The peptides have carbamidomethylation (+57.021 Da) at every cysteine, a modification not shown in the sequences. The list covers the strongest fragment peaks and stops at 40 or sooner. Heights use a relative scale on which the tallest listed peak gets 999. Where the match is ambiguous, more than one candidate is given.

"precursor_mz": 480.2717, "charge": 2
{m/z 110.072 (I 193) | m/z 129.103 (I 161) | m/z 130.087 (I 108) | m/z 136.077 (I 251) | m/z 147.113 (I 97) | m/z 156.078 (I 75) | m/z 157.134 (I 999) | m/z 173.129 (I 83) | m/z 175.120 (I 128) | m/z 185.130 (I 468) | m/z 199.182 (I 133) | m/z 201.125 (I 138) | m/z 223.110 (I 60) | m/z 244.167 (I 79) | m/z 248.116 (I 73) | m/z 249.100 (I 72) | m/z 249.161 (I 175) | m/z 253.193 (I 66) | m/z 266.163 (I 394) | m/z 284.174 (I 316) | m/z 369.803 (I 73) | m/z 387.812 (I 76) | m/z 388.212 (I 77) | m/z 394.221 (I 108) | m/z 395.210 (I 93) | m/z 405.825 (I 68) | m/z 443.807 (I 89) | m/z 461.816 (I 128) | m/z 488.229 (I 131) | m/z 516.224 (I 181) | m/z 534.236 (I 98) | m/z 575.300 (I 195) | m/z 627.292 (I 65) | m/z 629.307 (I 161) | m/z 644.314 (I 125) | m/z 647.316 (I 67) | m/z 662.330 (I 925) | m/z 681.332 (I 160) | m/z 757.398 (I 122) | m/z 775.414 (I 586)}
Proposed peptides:
  ALISYQHK: very high
Molecular formula: C44H70N12O12; Calculated monoisotopic mass: 958.5236 Da; Mass error: +5.4 ppm; Share of listed intensity explained: 74%; Bond coverage: 5 of 7; Protein: DnaJ homolog subfamily C member 11 (DNAJC11, Q9NVH1); Organism: Homo sapiens; Order taken from the database: A1-L2, Y5-Q6
Matched peaks: 157.134 [a2+] | 662.330 [y5+] | 775.414 [y6+] | 185.130 [b2+] | 266.163 [y2-H2O+] | 284.174 [y2+] | 136.077 [imm. Y] | 575.300 [y4+] | 110.072 [imm. H] | 516.224 [SYQH internal] | 129.103 [y1-H2O+] | 201.125 [IS internal] | 644.314 [y5-H2O+] | 757.398 [y6-H2O+] | 394.221 [y3-H2O+] | 130.087 [y1-NH3+] | 147.113 [y1+] | 395.210 [y3-NH3+] | 173.129 [IS-CO internal] | 388.212 [y6++]

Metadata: Sample from Homo sapiens. Fragmentation was done with HCD.